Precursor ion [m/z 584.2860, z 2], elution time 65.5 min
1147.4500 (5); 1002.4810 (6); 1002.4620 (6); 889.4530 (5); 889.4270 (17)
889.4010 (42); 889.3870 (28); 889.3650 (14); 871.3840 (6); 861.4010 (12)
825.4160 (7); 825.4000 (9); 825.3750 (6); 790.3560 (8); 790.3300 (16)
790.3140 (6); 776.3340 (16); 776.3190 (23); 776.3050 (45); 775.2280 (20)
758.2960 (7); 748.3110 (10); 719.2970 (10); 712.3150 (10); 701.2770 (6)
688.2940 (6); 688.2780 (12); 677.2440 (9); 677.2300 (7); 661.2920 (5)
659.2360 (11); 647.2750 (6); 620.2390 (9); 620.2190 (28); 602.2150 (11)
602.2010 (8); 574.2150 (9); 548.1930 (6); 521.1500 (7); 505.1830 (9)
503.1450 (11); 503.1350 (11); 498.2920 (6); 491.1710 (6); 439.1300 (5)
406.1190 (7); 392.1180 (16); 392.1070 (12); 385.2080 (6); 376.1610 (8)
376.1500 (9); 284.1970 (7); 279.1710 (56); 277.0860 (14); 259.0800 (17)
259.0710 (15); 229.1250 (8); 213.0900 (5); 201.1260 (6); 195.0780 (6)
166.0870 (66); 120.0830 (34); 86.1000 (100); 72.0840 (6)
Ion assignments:
* 166.09 = y1
* 279.17 = y2
* 376.15 = b3
* 620.22 = b5
* 719.30 = b6
* 776.32 = b7
* 889.40 = b8
* 1002.48 = b9
* 602.22 = b5-H2O
* 701.28 = b6-H2O
* 712.32 = b7-CH4SO
* 758.30 = b7-H2O
* 825.40 = b8-CH4SO
* 871.38 = b8-H2O
* 201.13 = a2
* 861.40 = a8
* 284.20 = internal GLL
* 385.21 = internal DVGL
* 120.08 = imm(F)
Sequences that fit:
1) VEM(ox)EDVGLLF (99%)
Formula: C52H82N10O18S
Precursor error: +3.9 ppm
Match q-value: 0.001
From protein: Neutral amino acid transporter B(0) (SLC1A5, Q15758)
Location: 290-299
Species: Homo sapiens
Residues whose order the peaks leave open: V1-M3, E4-D5

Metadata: The sample was taken from Homo sapiens. Sample details: strain: LCL 721.220; material: B-lymphoblast cell line; genotype: HLA-B*44:05 W147A mutant with tapasin; extract: MHC class I immunoaffinity purified peptides, acid eluted; fraction: 1. Was there a digestion step? No, the peptides were measured without protease treatment. Data were collected on TripleTOF 5600.